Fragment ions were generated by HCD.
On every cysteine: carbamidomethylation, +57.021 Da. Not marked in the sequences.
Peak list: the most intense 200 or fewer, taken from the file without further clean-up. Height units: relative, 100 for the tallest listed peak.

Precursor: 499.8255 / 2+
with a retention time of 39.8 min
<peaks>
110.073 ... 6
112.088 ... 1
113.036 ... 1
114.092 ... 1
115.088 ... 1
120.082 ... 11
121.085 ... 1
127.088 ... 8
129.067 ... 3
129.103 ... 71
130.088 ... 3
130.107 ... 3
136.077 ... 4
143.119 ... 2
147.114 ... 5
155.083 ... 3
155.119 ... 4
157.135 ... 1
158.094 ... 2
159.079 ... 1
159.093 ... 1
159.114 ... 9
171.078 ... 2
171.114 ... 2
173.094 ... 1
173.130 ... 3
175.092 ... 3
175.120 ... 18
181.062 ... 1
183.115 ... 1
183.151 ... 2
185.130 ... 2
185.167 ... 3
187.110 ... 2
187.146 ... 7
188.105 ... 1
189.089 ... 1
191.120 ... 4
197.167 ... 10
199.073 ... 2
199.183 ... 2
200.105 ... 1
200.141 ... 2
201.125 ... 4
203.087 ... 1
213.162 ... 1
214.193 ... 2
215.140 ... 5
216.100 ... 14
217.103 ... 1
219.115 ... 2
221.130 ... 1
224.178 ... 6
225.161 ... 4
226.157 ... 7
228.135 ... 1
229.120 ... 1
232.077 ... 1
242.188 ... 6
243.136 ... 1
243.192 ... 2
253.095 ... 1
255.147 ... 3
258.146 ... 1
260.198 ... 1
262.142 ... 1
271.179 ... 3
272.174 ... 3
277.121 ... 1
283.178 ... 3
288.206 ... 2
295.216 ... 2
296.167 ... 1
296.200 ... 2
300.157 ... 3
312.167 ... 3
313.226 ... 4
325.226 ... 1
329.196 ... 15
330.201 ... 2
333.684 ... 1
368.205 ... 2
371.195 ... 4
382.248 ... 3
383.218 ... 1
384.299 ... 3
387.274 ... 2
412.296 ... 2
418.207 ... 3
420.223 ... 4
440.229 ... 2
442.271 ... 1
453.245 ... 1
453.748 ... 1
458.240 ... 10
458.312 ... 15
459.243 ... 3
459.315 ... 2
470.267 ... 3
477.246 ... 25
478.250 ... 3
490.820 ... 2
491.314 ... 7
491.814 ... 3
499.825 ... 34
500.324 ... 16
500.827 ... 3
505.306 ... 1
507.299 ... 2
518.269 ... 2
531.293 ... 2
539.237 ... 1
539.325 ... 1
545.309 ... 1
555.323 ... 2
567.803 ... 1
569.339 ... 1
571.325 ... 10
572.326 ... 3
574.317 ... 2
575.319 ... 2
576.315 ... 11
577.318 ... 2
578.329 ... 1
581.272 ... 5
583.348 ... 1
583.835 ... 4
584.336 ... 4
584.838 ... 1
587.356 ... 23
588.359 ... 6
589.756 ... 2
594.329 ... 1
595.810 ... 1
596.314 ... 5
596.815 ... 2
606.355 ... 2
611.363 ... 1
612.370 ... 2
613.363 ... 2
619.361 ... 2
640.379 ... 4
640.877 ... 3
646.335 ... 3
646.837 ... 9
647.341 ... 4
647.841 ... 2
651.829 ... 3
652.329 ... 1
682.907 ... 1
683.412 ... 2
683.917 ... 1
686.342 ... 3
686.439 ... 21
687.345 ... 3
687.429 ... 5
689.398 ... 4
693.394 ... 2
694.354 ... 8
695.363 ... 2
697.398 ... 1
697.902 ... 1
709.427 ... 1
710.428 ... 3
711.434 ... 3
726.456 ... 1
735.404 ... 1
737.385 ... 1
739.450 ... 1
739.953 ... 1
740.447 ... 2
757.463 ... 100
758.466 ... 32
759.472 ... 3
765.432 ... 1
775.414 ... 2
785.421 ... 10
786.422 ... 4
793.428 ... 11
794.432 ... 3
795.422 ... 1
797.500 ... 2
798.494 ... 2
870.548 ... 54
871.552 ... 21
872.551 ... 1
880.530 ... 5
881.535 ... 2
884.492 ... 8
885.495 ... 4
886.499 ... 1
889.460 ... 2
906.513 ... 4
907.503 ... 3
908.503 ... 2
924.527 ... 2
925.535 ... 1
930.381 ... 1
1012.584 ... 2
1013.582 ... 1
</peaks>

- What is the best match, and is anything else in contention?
  * KLAVEAVLR: very strong

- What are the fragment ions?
  175.120 [y1], 288.206 [y2], 387.274 [y3], 458.312 [y4], 587.356 [y5], 757.463 [y7], 870.548 [y8], 242.188 [b2], 313.226 [b3], 412.296 [b4], 158.094 [y1-NH3], 271.179 [y2-NH3], 739.450 [y7-H2O], 224.178 [b2-H2O], 225.161 [b2-NH3], 295.216 [b3-H2O], 296.200 [b3-NH3], 214.193 [a2], 384.299 [a4], 490.820 [p-H2O²⁺], 491.314 [p-NH3²⁺], 499.825 [p²⁺], 300.157 [internal AVE], 371.195 [internal AVEA], 112.088 [immonium R-NH3], 243.192 [b2 isotope], 459.315 [y4 isotope], 491.814 [p-NH3²⁺ isotope], 500.324 [p²⁺ isotope], 500.827 [p²⁺ 2nd isotope], 588.359 [y5 isotope], 758.466 [y7 isotope], 759.472 [y7 2nd isotope], 871.552 [y8 isotope], 872.551 [y8 2nd isotope]